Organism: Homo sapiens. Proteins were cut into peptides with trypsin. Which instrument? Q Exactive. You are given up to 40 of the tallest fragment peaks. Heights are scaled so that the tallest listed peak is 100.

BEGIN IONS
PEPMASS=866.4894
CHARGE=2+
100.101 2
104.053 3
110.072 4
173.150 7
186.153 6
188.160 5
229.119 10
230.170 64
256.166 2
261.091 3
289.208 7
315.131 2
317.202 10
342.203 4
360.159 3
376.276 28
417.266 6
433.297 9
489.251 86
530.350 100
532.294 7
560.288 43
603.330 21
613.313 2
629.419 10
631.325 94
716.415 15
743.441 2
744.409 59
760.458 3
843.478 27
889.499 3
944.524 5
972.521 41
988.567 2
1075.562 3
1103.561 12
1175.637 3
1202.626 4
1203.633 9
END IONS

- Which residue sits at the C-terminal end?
  That is lysine (K).

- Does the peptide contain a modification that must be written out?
  Yes. To report: a TMT 6/10/11-plex tag on the N-terminus and a TMT 6/10/11-plex tag on K13.

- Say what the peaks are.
  - 530.35: y3
- 631.33: b5
- 489.25: b3
- 230.17: tag ion
- 744.41: b6
- 560.29: b4
- 972.52: b8
- 376.28: y1
- 843.48: b7
- 603.33: a5
- 716.42: a6
- 1103.56: b9
- 317.20: b1
- 229.12: int(VE)
- 629.42: y4
- 433.30: y2
- 532.29: a4
- 289.21: a1
- 944.52: a8
- 342.20: int(IVE)
- 1202.63: b10
- 889.50: y6
- 1075.56: a9
- 760.46: y5
- 360.16: int(VEM)
- 261.09: int(EM)
- 104.05: imm(M)
- 256.17: int(AAI)
- 315.13: int(GDAA)
- 613.31: b5-H2O
- 988.57: y7

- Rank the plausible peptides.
  - [+229.1629]-SGDAAIVEMVPGK[+229.1629] (prob. 99%)

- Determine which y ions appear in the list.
  y1, y2, y3, y4, y5, y6 and y7.